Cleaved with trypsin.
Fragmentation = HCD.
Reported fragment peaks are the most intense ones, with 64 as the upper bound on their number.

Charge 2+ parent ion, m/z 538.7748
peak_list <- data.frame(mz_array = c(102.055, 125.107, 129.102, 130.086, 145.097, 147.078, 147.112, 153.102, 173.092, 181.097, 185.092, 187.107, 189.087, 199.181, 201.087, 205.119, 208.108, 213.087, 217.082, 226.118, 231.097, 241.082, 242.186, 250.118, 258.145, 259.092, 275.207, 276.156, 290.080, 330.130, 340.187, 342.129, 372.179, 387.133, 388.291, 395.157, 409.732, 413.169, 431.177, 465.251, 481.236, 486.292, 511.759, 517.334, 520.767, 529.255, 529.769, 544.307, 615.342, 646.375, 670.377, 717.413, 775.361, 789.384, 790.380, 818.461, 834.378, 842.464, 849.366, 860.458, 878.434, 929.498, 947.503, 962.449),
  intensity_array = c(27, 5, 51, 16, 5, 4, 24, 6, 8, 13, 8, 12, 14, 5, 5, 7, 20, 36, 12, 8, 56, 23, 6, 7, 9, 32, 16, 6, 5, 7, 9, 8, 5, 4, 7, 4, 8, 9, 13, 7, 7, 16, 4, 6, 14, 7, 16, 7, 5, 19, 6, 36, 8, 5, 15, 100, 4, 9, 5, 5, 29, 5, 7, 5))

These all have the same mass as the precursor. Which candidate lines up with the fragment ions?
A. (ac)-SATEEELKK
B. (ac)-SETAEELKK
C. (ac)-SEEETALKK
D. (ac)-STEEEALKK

B, sequence (ac)-SETAEELKK. For the b and y ions, the match counts are 8 for A, 11 for B, 7 for C and 6 for D.

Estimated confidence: 0.99
Fragment matches: y7 at 818.46; a2 at 231.10; y1-H2O at 129.10; y6 at 717.41; b2 at 259.09; a1 at 102.06; y1 at 147.11; b2-H2O at 241.08; y5 at 646.38; y2 at 275.21; prec-H2O²⁺ at 529.77; y1-NH3 at 130.09; b4 at 431.18; b4-H2O at 413.17; y7²⁺ at 409.73; b3-H2O at 342.13; internal-TA at 173.09; y8 at 947.50; y3 at 388.29; internal-AEE at 330.13; y8-H2O²⁺ at 465.25; internal-LK at 242.19; y4 at 517.33; internal-AE at 201.09; internal-TA-CO at 145.10; y8-H2O at 929.50; internal-EEL at 372.18